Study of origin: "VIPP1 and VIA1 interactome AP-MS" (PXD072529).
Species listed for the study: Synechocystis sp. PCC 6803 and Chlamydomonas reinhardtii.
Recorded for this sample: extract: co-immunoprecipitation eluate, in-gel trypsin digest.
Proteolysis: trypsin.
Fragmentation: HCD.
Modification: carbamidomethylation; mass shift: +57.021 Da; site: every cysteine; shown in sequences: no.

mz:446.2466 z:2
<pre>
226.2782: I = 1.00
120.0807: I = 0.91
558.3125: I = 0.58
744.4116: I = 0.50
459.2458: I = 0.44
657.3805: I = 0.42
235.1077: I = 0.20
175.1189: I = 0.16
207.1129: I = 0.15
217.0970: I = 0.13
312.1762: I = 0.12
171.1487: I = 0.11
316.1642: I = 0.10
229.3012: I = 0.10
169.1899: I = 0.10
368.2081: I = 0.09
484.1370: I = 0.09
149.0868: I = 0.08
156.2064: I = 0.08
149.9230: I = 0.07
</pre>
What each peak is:
* 175.1189 = y1 +R
* 312.1762 = y2 +H
* 459.2458 = y3 +F
* 558.3125 = y4 +V
* 657.3805 = y5 +V
* 744.4116 = y6 +S
* 235.1077 = b2 +FS
* 217.0970 = b2-18
* 316.1642 = b3-18
* 207.1129 = a2
* 120.0807 = immonium F
Peptide matches: {"FSVVFHR": "99%"}
Modified residues: none | Error: +2.7 ppm | Intensity explained: 68% | Cleavages seen: 6 of 6 | Taxon: Chlamydomonas reinhardtii | Observed mass: 890.479 Da